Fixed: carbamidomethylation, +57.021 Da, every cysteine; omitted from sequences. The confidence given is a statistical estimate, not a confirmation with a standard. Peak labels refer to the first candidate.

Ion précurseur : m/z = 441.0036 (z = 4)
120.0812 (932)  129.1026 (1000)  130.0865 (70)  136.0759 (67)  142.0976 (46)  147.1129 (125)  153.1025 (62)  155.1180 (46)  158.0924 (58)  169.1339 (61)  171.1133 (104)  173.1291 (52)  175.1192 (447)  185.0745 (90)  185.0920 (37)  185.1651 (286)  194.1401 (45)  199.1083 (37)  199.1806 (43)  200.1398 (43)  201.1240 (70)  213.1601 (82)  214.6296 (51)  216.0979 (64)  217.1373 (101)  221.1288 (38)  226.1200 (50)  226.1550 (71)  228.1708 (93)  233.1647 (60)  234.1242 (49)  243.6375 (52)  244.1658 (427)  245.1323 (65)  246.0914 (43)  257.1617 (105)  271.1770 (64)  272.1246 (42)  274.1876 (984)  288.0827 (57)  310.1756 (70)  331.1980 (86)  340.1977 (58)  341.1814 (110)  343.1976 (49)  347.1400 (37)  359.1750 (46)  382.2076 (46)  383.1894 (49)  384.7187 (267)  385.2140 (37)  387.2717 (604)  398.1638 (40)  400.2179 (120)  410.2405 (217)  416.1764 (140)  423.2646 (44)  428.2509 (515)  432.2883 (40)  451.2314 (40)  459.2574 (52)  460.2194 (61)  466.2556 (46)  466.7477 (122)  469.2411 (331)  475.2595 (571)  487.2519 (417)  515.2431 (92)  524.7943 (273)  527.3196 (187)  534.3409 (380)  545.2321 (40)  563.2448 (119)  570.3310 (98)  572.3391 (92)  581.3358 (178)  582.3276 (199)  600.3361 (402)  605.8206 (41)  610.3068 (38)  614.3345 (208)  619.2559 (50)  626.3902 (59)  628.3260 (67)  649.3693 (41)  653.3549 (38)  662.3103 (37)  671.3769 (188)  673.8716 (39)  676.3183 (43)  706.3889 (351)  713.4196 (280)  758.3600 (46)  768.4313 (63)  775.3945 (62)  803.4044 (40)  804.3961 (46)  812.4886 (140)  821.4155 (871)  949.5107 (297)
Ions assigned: 120.08 imm. F, 158.09 y1-NH3, 173.13 SL-CO internal, 175.12 y1, 185.17 LV-CO internal, 194.14 y3^2, 200.14 b2, 201.12 SL internal, 213.16 LV internal, 228.17 VK internal, 257.16 y2-NH3, 271.18 b3, 272.12 AAE internal, 274.19 y2, 288.08 DGD internal, 343.20 VKD internal, 382.21 b4-H2O, 383.19 b4-NH3, 387.27 y3, 400.22 b4, 416.18 KDGD internal, 459.26 a5, 466.26 y8-H2O^2, 466.75 y8-NH3^2, 469.24 b5-H2O, 475.26 y8^2, 487.25 b5, 524.79 y9^2, 534.34 y4, 572.34 a6, 581.34 y10^2, 582.33 b6-H2O, 600.34 b6, 605.82 b12-NH3^2, 614.33 b12^2, 649.37 y5, 706.39 y6, 713.42 b7, 803.40 y7-H2O, 804.40 y7-NH3, 812.49 b8, 821.42 y7, 949.51 y8
Likeliest peptide: KAAESLLVKDGDFLVR [0.99]
Calculated monoisotopic mass: 1759.9832 Da | Error: +1.2 ppm | Protein's organism: Homo sapiens | Neutral mass: 1759.985 Da | Residues the ladder does not order: K1-A2

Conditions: This sample is of Homo sapiens origin. Peptides were generated by digestion with trypsin. Which fragmentation method? HCD.